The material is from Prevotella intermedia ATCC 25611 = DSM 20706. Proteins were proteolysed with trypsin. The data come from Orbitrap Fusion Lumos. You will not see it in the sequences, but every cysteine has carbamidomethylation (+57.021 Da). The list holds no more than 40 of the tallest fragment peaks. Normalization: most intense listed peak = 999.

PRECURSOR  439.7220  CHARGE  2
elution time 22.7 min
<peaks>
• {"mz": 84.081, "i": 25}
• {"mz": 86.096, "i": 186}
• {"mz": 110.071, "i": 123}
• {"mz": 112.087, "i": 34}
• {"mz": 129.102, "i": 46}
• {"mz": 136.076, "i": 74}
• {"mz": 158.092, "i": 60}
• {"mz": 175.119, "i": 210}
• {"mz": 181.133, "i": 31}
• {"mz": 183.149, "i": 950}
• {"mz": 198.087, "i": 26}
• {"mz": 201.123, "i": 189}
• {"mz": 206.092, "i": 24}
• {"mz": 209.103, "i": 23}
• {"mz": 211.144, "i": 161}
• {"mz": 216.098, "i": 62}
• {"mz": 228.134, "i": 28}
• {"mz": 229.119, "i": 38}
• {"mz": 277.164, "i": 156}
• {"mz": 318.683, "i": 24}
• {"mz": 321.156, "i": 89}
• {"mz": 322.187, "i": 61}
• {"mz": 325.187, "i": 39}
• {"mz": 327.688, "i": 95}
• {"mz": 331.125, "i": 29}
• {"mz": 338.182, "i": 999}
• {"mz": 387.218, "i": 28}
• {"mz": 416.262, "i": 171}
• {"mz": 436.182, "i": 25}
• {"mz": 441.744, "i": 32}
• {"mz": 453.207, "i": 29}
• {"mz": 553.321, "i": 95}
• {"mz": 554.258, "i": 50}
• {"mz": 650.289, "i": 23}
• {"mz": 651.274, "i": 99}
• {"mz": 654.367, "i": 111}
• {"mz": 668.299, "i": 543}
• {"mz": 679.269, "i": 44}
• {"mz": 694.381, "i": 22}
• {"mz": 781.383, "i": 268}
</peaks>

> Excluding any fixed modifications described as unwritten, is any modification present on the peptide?
No, none to report.

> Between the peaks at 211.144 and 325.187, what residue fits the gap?
A gap of 114.043 fits asparagine (N), residue mass 114.043.

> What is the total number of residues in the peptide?
Residue count: 7.

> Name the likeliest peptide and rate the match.
PINTDYR (99%)

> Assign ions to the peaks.
175.119: y(1) | 338.182: y(2) | 453.207: y(3) | 554.258: y(4) | 668.299: y(5) | 781.383: y(6) | 211.144: b(2) | 325.187: b(3) | 158.092: y(1)-NH3 | 321.156: y(2)-NH3 | 436.182: y(3)-NH3 | 650.289: y(5)-H2O | 651.274: y(5)-NH3 | 183.149: a(2) | 198.087: internal-NT-H2O | 216.098: internal-NT | 228.134: internal-IN | 331.125: internal-NTD | 86.096: imm. L/I | 112.087: imm. R-NH3 | 136.076: imm. Y

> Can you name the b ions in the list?
b2 and b3.

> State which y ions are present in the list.
y1, y2, y3, y4, y5 and y6.